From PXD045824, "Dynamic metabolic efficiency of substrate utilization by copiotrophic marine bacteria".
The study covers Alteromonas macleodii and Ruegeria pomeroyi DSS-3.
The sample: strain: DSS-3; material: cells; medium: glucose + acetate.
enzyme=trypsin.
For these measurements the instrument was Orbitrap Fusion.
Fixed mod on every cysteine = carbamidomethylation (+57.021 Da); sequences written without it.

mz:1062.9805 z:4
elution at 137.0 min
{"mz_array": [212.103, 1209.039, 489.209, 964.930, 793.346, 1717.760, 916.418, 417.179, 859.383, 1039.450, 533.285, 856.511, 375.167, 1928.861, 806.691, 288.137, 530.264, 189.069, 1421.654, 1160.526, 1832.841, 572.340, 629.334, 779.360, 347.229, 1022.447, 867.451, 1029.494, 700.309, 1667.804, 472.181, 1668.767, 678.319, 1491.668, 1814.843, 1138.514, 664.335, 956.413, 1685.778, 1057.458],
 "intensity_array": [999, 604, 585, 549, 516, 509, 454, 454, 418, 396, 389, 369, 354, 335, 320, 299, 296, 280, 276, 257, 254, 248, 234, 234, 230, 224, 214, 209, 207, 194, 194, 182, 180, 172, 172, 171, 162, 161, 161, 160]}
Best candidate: MGVEIVPSHNELDYTFPNYNPNPEAMEMLHDMADTVK
How sure: confident
Close rivals: none in contention
Molecular formula: C185H278N46O61S4 | Theoretical neutral mass: 4247.8948 Da | Mass error: -0.5 ppm | Bonds covered: 18 of 36 | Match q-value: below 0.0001 | Observed mass: 4247.893 Da
Peak identities: 189.07 is b2 | 212.10 is internal-PN | 288.14 is b3 | 347.23 is y3 | 375.17 is internal-PNY | 417.18 is b4 | 489.21 is internal-PNYN | 530.26 is b5 | 533.29 is y5 | 629.33 is b6 | 664.34 is y6 | 678.32 is internal-PSHNEL | 700.31 is internal-PNYNPN | 779.36 is y7 | 859.38 is y15^2+ | 916.42 is y8 | 956.41 is y17-NH3^2+ | 964.93 is y17^2+ | 1029.49 is y9 | 1160.53 is y10 | 1209.04 is y21^2+ | 1421.65 is b13 | 1491.67 is y13 | 1668.77 is b15-NH3 | 1685.78 is b15 | 1717.76 is y15 | 1814.84 is b16-H2O | 1832.84 is b16 | 1928.86 is y17